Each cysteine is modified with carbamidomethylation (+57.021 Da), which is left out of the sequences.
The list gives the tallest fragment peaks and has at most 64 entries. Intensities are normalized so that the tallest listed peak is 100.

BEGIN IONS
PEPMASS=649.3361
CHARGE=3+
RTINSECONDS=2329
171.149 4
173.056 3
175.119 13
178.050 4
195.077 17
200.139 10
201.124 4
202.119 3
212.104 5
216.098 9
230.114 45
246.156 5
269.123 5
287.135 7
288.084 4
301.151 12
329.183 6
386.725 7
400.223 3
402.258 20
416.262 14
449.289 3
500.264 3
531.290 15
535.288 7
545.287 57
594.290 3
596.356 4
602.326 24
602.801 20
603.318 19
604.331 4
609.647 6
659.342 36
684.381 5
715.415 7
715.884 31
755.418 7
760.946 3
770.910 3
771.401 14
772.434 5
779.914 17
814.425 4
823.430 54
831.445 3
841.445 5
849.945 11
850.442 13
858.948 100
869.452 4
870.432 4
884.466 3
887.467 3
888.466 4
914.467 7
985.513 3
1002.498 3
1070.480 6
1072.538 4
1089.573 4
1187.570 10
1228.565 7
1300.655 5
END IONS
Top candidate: TQASQLLDSTEAALDRAR, 0.99
Theoretical neutral mass: 1944.9865 Da | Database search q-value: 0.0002
Fragment ions:
y16 2+ 858.948
y10 2+ 545.287
y15 2+ 823.430
b2 230.114
y12 2+ 659.342
y13 2+ 715.884
y11 2+ 602.801
y3 402.258
y14 2+ 779.914
y14-NH3 2+ 771.401
y1 175.119
y16-NH3 2+ 850.442
b3 301.151
y16-H2O 2+ 849.945
y11-NH3 1187.570
internal SQ 216.098
y17-NH3 2+ 914.467
internal QAS 287.135
y7-NH3 755.418
y7 2+ 386.725
b12-NH3 1228.565
internal SQL 329.183
y6-NH3 684.381
b2-H2O 212.104
y12-NH3 1300.655
y2 246.156
internal QAS-H2O 269.123
y10-NH3 1072.538
y10 1089.573
y15-H2O 2+ 814.425
internal ASQL 400.223
y8-NH3 884.466
a2 202.119
y11-NH3 2+ 594.290
y9-NH3 985.513
y14-H2O 2+ 770.910

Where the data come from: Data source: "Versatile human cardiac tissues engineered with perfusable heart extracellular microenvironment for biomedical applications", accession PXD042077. The sample was obtained from Sus scrofa domesticus. Porcine hearts decellularized and processed to ECM hydrogel; bottom-up proteomics digestion; LC-MS/MS on Q Exactive HF. Sample details: material: decellularized heart extracellular matrix hydrogel. enzyme=trypsin. Fragment spectra were generated by HCD and measured on Q Exactive HF.